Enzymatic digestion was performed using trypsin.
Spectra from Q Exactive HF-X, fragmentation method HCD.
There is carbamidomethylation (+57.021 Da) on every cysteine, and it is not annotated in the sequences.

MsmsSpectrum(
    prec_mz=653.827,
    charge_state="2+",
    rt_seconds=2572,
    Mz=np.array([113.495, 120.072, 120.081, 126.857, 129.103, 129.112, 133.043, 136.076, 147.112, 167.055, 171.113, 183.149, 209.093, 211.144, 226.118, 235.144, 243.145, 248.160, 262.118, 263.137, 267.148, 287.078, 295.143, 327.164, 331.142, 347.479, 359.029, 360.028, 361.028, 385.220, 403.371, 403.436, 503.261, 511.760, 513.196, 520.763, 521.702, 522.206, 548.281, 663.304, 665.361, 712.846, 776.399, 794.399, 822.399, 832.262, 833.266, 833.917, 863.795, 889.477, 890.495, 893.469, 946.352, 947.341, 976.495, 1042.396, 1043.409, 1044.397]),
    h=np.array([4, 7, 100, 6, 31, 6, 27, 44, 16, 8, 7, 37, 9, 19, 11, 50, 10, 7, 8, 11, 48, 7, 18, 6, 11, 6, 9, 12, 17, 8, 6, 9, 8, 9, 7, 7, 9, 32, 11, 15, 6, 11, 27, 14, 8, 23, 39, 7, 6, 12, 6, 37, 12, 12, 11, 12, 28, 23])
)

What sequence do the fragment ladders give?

The neutral mass of the precursor (m/z 653.827, 2+) is 1305.639 Da.

y series from the C-terminal end, starting value H2O + H+ (19.018):
y1 147.112: +128.094 = K
y2 248.160: +101.048 = T
y3 385.220: +137.060 = H
y4 548.281: +163.061 = Y
y5 663.304: +115.023 = D
y6 776.399: +113.095 = L/I
y7 889.477: +113.078 = L/I
y8 976.495: +87.018 = S
What is left from the last y ion to MH+: 330.15 = an unresolved gap

Starting from a proton (1.007), the b series reads from the N-terminus:
b2 171.113: +170.106 = possibly A + V, or G + L/I
b3 331.142: +160.029 = C(+57.02)

Reading, N- to C-terminus: [170.106 Da]CSLLDYHTK (unresolved stretches are given as masses). L is written for L/I.

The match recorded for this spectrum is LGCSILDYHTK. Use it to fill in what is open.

The gap of 170.106 is LG, calculated 170.106.
Its calculated mass is 1305.639 Da, and the precursor gives 1305.639.

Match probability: 99%
Labelled peaks:
| m/z | ion |
|---|---|
| 129.103 | y1-H2O |
| 133.043 | immonium C(cam) |
| 136.076 | immonium Y |
| 147.112 | y1 |
| 171.113 | b2 |
| 248.160 | y2 |
| 331.142 | b3 |
| 385.220 | y3 |
| 548.281 | y4 |
| 663.304 | y5 |
| 776.399 | y6 |
| 889.477 | y7 |
| 976.495 | y8 |